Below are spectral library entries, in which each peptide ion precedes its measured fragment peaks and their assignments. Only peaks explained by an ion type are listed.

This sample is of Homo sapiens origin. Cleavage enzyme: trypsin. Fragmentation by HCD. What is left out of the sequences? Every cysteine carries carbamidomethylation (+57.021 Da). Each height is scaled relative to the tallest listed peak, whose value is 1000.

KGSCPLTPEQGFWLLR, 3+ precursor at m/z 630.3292
101.07, 320 immonium Q
102.06, 254 immonium E
120.08, 1000 immonium F
159.09, 626 immonium W
169.10, 95 b2-NH3
175.12, 549 y1
186.12, 120 b2
288.20, 172 y2
312.19, 139 internal-PLT
355.16, 249 internal-PEQ
372.69, 172 b7^2
401.29, 247 y3
433.19, 278 b4
564.30, 91 y9-H2O^2
564.79, 119 y9-NH3^2
573.31, 232 y9^2
587.37, 360 y4
643.32, 279 b6
716.37, 81 a7
726.36, 293 b7-H2O
734.44, 198 y5
744.37, 697 b7
791.46, 839 y6
902.49, 160 y7-NH3
919.51, 527 y7
970.47, 121 b9
1031.53, 103 y8-NH3
1048.56, 215 y8
1145.61, 398 y9
Confidence: 0.99

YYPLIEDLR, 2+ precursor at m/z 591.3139
136.08, 560 immonium Y
175.12, 37 y1
183.15, 317 internal-PL-CO
211.15, 218 internal-PL
288.20, 414 y2
299.14, 553 a2
327.13, 93 b2
358.16, 19 internal-IED
403.23, 28 y3
428.25, 398 y7^2
532.28, 101 y4
568.30, 97 internal-PLIED
645.36, 521 y5
758.44, 231 y6
855.50, 1000 y7
Confidence: 0.99

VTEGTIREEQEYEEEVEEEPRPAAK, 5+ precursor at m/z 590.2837
101.07, 51 immonium Q
102.06, 387 immonium E
129.10, 151 y1-H2O
130.09, 104 y1-NH3
136.08, 1000 immonium Y
147.11, 172 y1
173.13, 228 a2
183.11, 157 b2-H2O
187.14, 65 internal-TI-CO
201.12, 360 b2
203.10, 64 internal-TE-CO
211.11, 57 internal-EV-H2O
213.09, 92 internal-TE-H2O
215.14, 66 internal-TI
229.12, 134 internal-EV
231.10, 130 internal-TE
241.08, 216 internal-EE-H2O
258.11, 56 internal-EQ
259.09, 205 internal-EE
265.12, 65 internal-EY-CO
293.11, 99 internal-EY
312.16, 92 b3-H2O
320.20, 68 y6^2
370.13, 64 internal-EEE-H2O
384.72, 47 y7^2
386.24, 58 y4
388.14, 49 internal-EEE
449.24, 143 y8^2
504.76, 152 y9-H2O^2
513.77, 287 y9^2
563.30, 346 y10^2
572.29, 99 b10^2
618.81, 121 y11-H2O^2
627.82, 222 y11^2
636.81, 133 b11^2
639.40, 327 y6
683.34, 142 y12-H2O^2
692.34, 281 y12^2
747.86, 76 y13-H2O^2
748.36, 93 y13-NH3^2
756.86, 151 y13^2
768.44, 48 y7
838.40, 60 y14^2
897.48, 108 y8
1026.52, 134 y9
1272.61, 74 b11
Confidence: 0.99